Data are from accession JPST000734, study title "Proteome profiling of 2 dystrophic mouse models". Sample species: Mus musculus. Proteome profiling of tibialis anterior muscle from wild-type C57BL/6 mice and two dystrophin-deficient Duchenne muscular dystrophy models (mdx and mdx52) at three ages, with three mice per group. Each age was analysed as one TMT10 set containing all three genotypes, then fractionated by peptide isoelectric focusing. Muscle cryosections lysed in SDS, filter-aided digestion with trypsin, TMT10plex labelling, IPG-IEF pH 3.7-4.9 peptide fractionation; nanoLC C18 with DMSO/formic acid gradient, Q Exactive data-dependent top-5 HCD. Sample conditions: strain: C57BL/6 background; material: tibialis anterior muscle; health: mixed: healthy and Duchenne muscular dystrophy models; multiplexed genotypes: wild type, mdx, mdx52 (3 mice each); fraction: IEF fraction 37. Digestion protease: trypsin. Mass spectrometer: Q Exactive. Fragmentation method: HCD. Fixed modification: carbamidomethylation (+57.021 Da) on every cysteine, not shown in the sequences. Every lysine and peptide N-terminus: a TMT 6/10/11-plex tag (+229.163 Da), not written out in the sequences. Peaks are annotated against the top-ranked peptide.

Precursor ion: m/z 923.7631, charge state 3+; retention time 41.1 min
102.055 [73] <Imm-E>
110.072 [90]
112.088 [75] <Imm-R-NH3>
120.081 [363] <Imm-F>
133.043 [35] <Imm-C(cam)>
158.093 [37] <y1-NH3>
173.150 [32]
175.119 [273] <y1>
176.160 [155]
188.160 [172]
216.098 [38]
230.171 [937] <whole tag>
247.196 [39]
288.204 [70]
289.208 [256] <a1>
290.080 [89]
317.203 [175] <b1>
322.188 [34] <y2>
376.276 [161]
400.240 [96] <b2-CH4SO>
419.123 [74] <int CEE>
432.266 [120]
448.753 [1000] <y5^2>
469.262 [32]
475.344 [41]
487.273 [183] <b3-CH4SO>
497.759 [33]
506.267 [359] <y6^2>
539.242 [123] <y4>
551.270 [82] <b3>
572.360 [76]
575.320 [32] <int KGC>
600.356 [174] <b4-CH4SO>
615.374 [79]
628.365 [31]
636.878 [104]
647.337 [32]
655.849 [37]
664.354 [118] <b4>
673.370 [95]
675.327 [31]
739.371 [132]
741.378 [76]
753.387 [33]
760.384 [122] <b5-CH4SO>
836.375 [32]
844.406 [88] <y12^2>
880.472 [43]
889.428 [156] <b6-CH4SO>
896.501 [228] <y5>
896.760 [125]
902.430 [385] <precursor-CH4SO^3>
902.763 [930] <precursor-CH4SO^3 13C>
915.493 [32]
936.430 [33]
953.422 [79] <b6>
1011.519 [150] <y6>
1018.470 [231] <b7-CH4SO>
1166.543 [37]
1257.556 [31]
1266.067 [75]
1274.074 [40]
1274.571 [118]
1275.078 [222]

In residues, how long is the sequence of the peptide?
Its length is 19 residues.

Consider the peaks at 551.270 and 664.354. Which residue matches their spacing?
That is a gap of 113.084, so it matches leucine or isoleucine (L/I) (residue mass 113.084).

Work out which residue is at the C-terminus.
Residue: arginine (R).

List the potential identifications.
- SM[Oxidation]SICEEFSQQADDKGCFR, probability 99%

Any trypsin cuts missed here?
Yes, 1: after K15.

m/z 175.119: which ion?
m/z 175.119 is y1: the last residue (R), charge 1+.

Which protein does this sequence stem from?
Pregnancy zone protein (Pzp, Q61838), residues 282 to 300.